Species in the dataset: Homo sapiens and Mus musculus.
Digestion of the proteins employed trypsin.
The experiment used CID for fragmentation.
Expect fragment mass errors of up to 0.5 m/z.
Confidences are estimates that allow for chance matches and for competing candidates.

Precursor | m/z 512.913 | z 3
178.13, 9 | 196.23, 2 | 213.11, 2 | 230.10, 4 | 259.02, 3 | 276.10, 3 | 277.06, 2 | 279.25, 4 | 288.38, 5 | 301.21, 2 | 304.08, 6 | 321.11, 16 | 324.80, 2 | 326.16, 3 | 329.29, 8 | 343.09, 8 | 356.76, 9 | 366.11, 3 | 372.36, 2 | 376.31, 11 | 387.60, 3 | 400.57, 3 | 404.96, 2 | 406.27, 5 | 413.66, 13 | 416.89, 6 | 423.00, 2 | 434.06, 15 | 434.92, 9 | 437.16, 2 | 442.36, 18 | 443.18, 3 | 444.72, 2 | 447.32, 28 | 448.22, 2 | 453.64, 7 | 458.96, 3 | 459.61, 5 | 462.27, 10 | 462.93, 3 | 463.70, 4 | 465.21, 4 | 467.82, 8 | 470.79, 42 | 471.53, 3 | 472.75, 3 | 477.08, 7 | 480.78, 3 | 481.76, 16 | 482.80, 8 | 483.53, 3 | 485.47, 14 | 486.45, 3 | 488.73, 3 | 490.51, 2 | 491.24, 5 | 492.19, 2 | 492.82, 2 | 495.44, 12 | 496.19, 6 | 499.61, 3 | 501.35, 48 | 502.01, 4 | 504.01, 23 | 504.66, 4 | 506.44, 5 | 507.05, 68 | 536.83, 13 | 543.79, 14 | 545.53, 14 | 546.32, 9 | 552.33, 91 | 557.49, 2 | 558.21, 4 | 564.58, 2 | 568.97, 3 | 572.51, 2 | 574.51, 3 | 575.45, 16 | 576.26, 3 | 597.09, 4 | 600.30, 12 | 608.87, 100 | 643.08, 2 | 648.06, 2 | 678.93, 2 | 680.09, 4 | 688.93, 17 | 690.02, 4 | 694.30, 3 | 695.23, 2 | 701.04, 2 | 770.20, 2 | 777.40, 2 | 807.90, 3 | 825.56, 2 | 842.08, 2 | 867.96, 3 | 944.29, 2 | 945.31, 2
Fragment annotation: 376.31 = y1 +K(tmt); 447.32 = y2 +A; 575.45 = y3 +Q; 470.79 = y6 2+ +NNH; 552.33 = y7 2+ +Y; 608.87 = y8 2+ +L; 688.93 = y9 2+ +C(cam); 321.11 = b2 +C(cam)C(cam); 434.06 = b3 +L; 481.76 = b7 2+; 536.83 = b8-H2O 2+; 507.05 = parent-H2O 3+; 448.22 = y2 M+1; 576.26 = y3 M+1
Likeliest peptide: C(cam)C(cam)LYNNHQAK(tmt)
Reliability: confident, 99%
Theoretical neutral mass: 1535.7176 Da; Share of listed intensity explained: 49%; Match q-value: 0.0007; Source protein: N-alpha-acetyltransferase 35, NatC auxiliary subunit (Naa35, Q6PHQ8); Taxon: Mus musculus; Measured neutral mass: 1535.717 Da